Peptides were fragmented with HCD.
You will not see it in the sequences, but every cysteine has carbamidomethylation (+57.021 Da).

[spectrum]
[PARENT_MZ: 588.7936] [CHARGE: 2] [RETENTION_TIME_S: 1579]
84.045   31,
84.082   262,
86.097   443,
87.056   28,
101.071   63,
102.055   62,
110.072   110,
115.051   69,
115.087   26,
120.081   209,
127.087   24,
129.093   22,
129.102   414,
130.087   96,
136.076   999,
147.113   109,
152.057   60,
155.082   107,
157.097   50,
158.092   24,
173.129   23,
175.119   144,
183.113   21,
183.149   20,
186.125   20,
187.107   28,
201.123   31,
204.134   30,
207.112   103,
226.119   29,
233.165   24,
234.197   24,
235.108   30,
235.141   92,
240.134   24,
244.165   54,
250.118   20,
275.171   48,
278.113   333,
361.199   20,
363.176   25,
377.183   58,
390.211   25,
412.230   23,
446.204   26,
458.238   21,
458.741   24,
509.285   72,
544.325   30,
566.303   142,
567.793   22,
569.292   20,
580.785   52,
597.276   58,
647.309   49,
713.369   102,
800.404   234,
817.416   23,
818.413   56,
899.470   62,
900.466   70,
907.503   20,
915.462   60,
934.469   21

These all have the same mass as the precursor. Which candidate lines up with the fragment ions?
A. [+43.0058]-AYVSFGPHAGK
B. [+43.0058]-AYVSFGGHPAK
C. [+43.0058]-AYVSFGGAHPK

The answer is A, [+43.0058]-AYVSFGPHAGK. Per candidate, the matched b and y ions number 12 for A, 9 for B and 10 for C.

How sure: 99%
Matched peaks: 147.11 = y1+ +K; 204.13 = y2+ +G; 275.17 = y3+ +A; 412.23 = y4+ +H; 509.29 = y5+ +P; 566.30 = y6+ +G; 713.37 = y7+ +F; 800.40 = y8+ +S; 899.47 = y9+ +V; 115.05 = b1+ +[+43.0058]-A; 278.11 = b2+ +Y; 377.18 = b3+ +V; 129.10 = y1-H2O+; 130.09 = y1-NH3+; 186.13 = y2-H2O+; 187.11 = y2-NH3+; 446.20 = b4-H2O+; 87.06 = a1+; 250.12 = a2+; 127.09 = int(GP-CO); 155.08 = int(GP); 207.11 = int(SF-CO); 235.11 = int(SF); 363.18 = int(GPHA); 84.08 = immonium K-NH3; 110.07 = immonium H; 120.08 = immonium F; 136.08 = immonium Y; 900.47 = y9+ iso1